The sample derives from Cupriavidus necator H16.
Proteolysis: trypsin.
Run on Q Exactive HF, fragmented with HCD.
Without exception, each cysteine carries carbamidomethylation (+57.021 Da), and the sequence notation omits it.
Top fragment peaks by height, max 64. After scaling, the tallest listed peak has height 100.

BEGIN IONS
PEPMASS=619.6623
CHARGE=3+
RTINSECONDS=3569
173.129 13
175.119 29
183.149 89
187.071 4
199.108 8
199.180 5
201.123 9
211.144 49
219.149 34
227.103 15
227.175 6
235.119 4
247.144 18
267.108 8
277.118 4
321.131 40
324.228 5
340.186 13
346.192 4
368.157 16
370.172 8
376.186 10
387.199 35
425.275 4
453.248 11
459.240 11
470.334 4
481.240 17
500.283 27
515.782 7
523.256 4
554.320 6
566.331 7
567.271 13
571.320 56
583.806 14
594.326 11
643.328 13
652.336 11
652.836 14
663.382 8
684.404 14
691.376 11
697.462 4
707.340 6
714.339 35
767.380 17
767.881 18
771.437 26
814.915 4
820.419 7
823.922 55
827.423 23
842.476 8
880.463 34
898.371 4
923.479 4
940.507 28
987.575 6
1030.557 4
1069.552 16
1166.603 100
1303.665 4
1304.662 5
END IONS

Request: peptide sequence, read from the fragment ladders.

Precursor at m/z 619.6623 and 3+, hence neutral mass 1855.965 Da.

Here is the y series, read from the C-terminus and starting from water plus a proton (19.018):
y1 175.119: +156.101 = R
y? 567.271: +392.152 = an unread stretch
y? 714.339: +147.068 = F
y? 827.423: +113.084 = L/I
y? 940.507: +113.084 = L/I
y? 1069.552: +129.045 = E
y? 1166.603: +97.051 = P
y? 1303.665: +137.062 = H
Step from the final y ion to the whole peptide (MH+): 553.31 = an unread stretch

Here is the b series, read from the N-terminus and starting from a proton (1.007):
b2 211.144: +210.137 = possibly L/I + P (order not shown)
b3 324.228: +113.084 = L/I
b4 425.275: +101.047 = T
b5 554.320: +129.045 = E
b6 691.376: +137.056 = H
b? 1030.557: +339.181 = an unread stretch

Together the steps give (210.137 Da)LTEHPELLF(392.152 Da)R, with each open stretch written as its mass. Any L could be I.

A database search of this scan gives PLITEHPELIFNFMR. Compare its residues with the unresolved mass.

The gap of 210.137 is PL, calculated 210.137.
The gap of 392.152 is NFM, calculated 392.152.
The whole peptide comes to 1855.965 Da, against 1855.965 measured.

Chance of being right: 99%
Fragment assignments:
mz,ion
175.119,y1
183.149,a2
199.108,int PE-CO
199.180,int LI-CO
211.144,b2
227.103,int PE
227.175,int LI
235.119,int HP
267.108,int EH
324.228,b3
340.186,int PEL
346.192,b6++
368.157,int TEH
425.275,b4
459.240,b8++
481.240,int ITEH
515.782,b9++
554.320,b5
567.271,y4
583.806,y9++
643.328,y10-H2O++
652.336,y10++
652.836,y10++ isotope
663.382,a6
691.376,b6
714.339,y5
767.380,y12++
767.881,y12++ isotope
814.915,y13-H2O++
823.922,y13++
827.423,y6
880.463,y14++
923.479,y7-NH3
940.507,y7
1030.557,b9
1069.552,y8
1166.603,y9
1303.665,y10
1304.662,y10 isotope